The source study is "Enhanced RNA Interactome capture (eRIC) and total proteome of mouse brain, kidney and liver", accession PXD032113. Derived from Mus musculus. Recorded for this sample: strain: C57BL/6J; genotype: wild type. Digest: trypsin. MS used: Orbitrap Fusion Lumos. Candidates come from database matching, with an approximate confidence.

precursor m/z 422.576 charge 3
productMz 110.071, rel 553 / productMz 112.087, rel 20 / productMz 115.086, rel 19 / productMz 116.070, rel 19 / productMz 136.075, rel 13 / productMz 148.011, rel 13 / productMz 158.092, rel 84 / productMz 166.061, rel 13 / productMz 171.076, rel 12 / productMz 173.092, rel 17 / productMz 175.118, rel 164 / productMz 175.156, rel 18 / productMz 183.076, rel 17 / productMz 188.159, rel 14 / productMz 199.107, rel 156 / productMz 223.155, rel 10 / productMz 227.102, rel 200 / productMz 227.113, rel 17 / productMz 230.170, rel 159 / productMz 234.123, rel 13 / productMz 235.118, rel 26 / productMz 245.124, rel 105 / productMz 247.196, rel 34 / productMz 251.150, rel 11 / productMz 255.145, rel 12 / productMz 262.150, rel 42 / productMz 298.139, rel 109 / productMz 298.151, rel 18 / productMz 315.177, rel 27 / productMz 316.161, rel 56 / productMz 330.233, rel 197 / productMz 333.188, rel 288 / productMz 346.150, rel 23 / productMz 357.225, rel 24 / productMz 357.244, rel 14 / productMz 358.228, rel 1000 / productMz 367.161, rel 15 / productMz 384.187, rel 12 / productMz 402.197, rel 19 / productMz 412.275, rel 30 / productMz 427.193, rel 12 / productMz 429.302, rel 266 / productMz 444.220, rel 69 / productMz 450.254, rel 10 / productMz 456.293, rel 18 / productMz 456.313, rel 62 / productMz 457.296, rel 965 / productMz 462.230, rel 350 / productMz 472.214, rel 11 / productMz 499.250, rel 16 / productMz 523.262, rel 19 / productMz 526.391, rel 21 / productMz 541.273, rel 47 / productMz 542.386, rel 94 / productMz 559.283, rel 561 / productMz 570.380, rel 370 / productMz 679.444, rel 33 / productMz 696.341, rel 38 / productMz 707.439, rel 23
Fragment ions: 175.118 y1; 262.150 y2; 333.188 y3; 462.230 y4; 559.283 y5; 696.341 y6; 358.228 b1; 457.296 b2; 570.380 b3; 707.439 b4; 158.092 y1-NH3; 245.124 y2-NH3; 315.177 y3-H2O; 316.161 y3-NH3; 444.220 y4-H2O; 541.273 y5-H2O; 330.233 a1; 429.302 a2; 542.386 a3; 679.444 a4; 199.107 internal-PE-CO; 223.155 internal-LH-CO; 227.102 internal-PE; 235.118 internal-HP; 251.150 internal-LH; 298.139 internal-PEA; 110.071 immonium H; 112.087 immonium R-NH3; 230.170 intact tag
Candidates:
- [TMT6plex]-QVLHPEASR, 99%
Modified residues: a TMT 6/10/11-plex tag on the N-terminus
Bonds covered: 8 of 8
Species: Mus musculus
Measured neutral mass: 1264.706 Da
Residues the ladder does not order: none